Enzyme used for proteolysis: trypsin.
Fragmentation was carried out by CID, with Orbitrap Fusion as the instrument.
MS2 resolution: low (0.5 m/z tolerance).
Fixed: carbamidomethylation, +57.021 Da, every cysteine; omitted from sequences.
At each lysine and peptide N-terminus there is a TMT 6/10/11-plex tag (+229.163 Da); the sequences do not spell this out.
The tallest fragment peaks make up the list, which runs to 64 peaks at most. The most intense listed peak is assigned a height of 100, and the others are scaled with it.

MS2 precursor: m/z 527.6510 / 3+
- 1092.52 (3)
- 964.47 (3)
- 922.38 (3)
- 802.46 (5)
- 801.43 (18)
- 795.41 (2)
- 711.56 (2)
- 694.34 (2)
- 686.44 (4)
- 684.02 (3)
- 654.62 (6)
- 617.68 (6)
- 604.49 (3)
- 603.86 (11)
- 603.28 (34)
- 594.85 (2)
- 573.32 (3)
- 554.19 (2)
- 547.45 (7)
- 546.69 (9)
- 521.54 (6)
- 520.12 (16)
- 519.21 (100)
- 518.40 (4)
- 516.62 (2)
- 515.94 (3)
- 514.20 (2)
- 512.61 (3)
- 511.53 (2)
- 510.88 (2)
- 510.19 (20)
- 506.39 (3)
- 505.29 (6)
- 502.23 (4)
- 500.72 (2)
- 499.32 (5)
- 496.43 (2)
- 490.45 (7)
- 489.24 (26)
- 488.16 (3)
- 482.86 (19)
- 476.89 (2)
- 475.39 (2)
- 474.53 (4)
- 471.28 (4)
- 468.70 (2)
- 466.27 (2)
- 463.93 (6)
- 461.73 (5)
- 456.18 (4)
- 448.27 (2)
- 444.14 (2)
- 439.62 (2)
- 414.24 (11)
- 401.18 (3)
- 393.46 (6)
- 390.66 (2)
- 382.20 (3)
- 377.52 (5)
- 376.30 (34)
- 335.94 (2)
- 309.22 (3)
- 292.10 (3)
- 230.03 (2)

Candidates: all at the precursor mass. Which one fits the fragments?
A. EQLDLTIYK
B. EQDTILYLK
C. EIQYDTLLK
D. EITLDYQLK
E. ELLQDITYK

D

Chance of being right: 99%
Interpreted peaks: 376.30 = y1, 448.27 = y5^2+, 482.86 = b6^2+, 489.24 = y2, 546.69 = b7^2+ or y7-H2O^2+, 573.32 = b3, 603.28 = b8^2+, 686.44 = b4, 801.43 = b5, 802.46 = b5 isotope, 964.47 = b6, 1092.52 = b7